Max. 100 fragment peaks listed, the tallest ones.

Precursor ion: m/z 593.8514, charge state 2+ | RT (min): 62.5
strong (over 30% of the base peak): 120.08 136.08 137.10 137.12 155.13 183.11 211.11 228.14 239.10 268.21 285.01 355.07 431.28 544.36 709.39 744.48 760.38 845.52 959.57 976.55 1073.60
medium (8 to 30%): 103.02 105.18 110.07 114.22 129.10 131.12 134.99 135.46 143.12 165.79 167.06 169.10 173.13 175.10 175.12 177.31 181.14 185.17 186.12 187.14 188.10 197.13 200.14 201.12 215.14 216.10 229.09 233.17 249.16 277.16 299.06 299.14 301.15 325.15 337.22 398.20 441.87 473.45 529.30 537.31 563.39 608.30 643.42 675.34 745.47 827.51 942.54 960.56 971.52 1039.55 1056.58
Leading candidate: LNNTTVLYLK[Label:13C(6)15N(2)]
Confidence: 99%
Modified residues: a heavy SILAC label on K10; Chemical formula: C48[13C]6H91N11[15N]2O16; Share of listed intensity explained: 52%; Neutral mass: 1185.688 Da; Residues whose order the peaks leave open: none
Fragment matches: 136.08: immonium Y; 137.12: y1-H2O+; 155.13: y1+; 173.13: int TV-CO; 183.11: int TV-H2O; 188.10: int NT-CO; 200.14: a2+; 201.12: int TV; 211.11: b2-NH3+; 216.10: int NT; 228.14: b2+; 229.09: int NN; 249.16: int LY-CO; 268.21: y2+; 277.16: int LY; 325.15: b3-NH3+; 431.28: y3+; 537.31: y9++; 544.36: y4+; 643.42: y5+; 744.48: y6+; 827.51: y7-H2O+; 845.52: y7+; 942.54: y8-NH3+; 959.57: y8+; 1056.58: y9-NH3+; 1073.60: y9+

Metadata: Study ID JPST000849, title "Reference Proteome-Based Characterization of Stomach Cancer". The sample derives from Homo sapiens. Experimental condition: strain: SNU-1; material: cells; health: stomach cancer; fraction: fraction 7. The proteins had been digested by trypsin. Instrument and fragmentation method: Q Exactive, HCD.